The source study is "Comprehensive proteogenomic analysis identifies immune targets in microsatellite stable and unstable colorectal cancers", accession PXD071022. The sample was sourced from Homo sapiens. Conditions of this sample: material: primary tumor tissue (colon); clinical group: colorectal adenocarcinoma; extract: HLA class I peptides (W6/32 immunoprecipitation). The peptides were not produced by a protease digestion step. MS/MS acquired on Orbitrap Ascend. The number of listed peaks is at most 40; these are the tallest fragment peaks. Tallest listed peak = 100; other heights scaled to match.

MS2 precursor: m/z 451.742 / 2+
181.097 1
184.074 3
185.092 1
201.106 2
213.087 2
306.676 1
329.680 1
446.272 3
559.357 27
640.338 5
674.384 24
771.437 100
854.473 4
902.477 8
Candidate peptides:
1. MPDIRSAL: 99%
PTMs: none | Molecular formula: C38H67N11O12S | Share of listed intensity explained: 94% | Backbone bonds with an ion: 4 of 7 | Protein's organism: Homo sapiens | Precursor neutral mass: 901.469 Da
Matched peaks:
181.097 1 ?
184.074 3 ?
185.092 1 PD-CO internal
201.106 2 a2
213.087 2 PD internal
306.676 1 ?
329.680 1 ?
446.272 3 y4
559.357 27 y5
640.338 5 PDIRSA internal
674.384 24 y6
771.437 100 y7
854.473 4 ?
902.477 8 precursor